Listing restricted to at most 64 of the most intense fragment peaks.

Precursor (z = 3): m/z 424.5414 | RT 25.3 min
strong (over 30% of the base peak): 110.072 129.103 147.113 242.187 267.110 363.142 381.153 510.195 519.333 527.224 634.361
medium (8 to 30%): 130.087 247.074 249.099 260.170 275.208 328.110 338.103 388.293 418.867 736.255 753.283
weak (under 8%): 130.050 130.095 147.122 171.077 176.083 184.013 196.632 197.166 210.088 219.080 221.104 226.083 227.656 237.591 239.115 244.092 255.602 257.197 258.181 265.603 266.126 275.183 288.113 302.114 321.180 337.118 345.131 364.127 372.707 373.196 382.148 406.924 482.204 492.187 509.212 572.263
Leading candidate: HENEQDMLKK (prob. 99%)
Mods: none
Elemental formula: C52H86N16O19S
Monoisotopic mass: 1270.5976 Da
Error: +3.8 ppm
Backbone bonds with an ion: 8 of 9
Taxon: Homo sapiens
Order not fixed by the main ion series: H1-E2
Peak identities:
y1	147.113
y2	275.208
y3	388.293
y4	519.333
y4^2+	260.170
y5	634.361
b2	267.110
b3	381.153
b4	510.195
b4^2+	255.602
b6	753.283
y1-18	129.103
y1-17	130.087
y2-18	257.197
y2-17	258.181
y6-18^2+	372.707
y6-17^2+	373.196
b2-18	249.099
b3-18	363.142
b3-17	364.127
b4-18	492.187
b6-17	736.255
a2	239.115
a4	482.204
parent-17^3+	418.867
int DM-28	219.080
int EN-18	226.083
int LK	242.187
int EN	244.092
int DM	247.074
imm H	110.072

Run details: The biological material was derived from Homo sapiens. Protease used: trypsin. For these spectra the fragmentation method was HCD.